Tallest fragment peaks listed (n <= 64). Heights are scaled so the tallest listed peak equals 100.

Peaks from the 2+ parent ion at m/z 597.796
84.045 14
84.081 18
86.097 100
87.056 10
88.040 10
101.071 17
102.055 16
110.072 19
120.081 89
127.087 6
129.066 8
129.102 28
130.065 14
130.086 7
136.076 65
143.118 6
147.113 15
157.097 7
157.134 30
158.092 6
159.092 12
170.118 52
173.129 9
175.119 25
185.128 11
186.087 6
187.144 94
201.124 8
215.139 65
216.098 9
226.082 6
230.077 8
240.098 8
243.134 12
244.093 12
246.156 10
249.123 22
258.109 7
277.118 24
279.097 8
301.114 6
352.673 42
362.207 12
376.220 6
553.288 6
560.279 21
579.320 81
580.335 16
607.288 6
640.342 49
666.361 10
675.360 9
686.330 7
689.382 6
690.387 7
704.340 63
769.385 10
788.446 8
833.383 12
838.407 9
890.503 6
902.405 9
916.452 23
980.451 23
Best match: TLFEPGEM(+15.99)VR, very strong
Calculated monoisotopic mass: 1193.5751 Da; Cleavages seen: 5 of 9
Fragment annotation:
  84.045 E-H2O immonium
  86.097 L/I immonium
  102.055 E immonium
  120.081 F immonium
  158.092 y1-NH3
  175.119 y1
  187.144 a2
  215.139 b2
  249.123 FE-CO internal
  277.118 FE internal
  352.673 y6^2+
  362.207 b3
  607.288 y5
  640.342 y6-CH4SO
  686.330 y6-H2O
  704.340 y6
  769.385 y7-CH4SO
  833.383 y7
  916.452 y8-CH4SO
  980.451 y8

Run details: Proteins were digested with trypsin. Recorded with HCD fragmentation (instrument: Q Exactive HF).